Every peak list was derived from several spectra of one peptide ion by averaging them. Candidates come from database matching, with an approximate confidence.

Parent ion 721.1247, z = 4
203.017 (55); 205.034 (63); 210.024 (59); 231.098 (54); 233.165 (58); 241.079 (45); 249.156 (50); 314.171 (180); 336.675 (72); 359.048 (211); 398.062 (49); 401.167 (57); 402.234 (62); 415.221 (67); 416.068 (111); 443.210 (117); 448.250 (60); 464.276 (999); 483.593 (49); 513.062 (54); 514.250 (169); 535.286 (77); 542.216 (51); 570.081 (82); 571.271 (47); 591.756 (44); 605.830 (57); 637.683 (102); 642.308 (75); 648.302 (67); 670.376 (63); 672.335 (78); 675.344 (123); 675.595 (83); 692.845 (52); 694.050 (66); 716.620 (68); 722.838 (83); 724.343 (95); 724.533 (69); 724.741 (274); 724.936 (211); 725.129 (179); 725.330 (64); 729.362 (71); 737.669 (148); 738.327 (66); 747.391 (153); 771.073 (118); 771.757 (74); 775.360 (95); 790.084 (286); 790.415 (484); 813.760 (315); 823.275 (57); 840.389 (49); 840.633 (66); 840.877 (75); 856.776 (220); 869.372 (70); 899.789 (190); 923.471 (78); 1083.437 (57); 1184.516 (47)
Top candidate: LAEEAGAC[Carbamidomethyl]AVMALERVPADIRAQGGVAR
Conf.: high, 90%
Alternative assignments: none
Explained intensity: 52%; Order taken from the database: V10-V16, P17-D19, I20-R28
Interpreted peaks:
203.017 (55) [unknown]; 205.034 (63) [unknown]; 210.024 (59) [unknown]; 231.098 (54) [unknown]; 233.165 (58) [unknown]; 241.079 (45) [unknown]; 249.156 (50) [unknown]; 314.171 (180) [b3]; 336.675 (72) [unknown]; 359.048 (211) [unknown]; 398.062 (49) [unknown]; 401.167 (57) [AEEA internal]; 402.234 (62) [unknown]; 415.221 (67) [a4]; 416.068 (111) [unknown]; 443.210 (117) [b4]; 448.250 (60) [unknown]; 464.276 (999) [y9(2+)]; 483.593 (49) [unknown]; 513.062 (54) [unknown]; 514.250 (169) [b5]; 535.286 (77) [unknown]; 542.216 (51) [unknown]; 570.081 (82) [unknown]; 571.271 (47) [b6]; 591.756 (44) [unknown]; 605.830 (57) [y12(2+)]; 637.683 (102) [unknown]; 642.308 (75) [b7]; 648.302 (67) [unknown]; 670.376 (63) [y19(3+)]; 672.335 (78) [unknown]; 675.344 (123) [unknown]; 675.595 (83) [unknown]; 692.845 (52) [y27(4+)]; 694.050 (66) [y20(3+)]; 716.620 (68) [precursor-18(4+)]; 722.838 (83) [unknown]; 724.343 (95) [unknown]; 724.533 (69) [unknown]; 724.741 (274) [unknown]; 724.936 (211) [unknown]; 725.129 (179) [unknown]; 725.330 (64) [unknown]; 729.362 (71) [unknown]; 737.669 (148) [unknown]; 738.327 (66) [unknown]; 747.391 (153) [y21(3+)]; 771.073 (118) [y22(3+)]; 771.757 (74) [unknown]; 775.360 (95) [unknown]; 790.084 (286) [y23(3+)]; 790.415 (484) [y23(3+) isotope]; 813.760 (315) [y24(3+)]; 823.275 (57) [unknown]; 840.389 (49) [unknown]; 840.633 (66) [unknown]; 840.877 (75) [unknown]; 856.776 (220) [y25(3+)]; 869.372 (70) [unknown]; 899.789 (190) [y26(3+)]; 923.471 (78) [y27(3+)]; 1083.437 (57) [unknown]; 1184.516 (47) [unknown]

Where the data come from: organism=Zea mays. Fragmentation used: CID.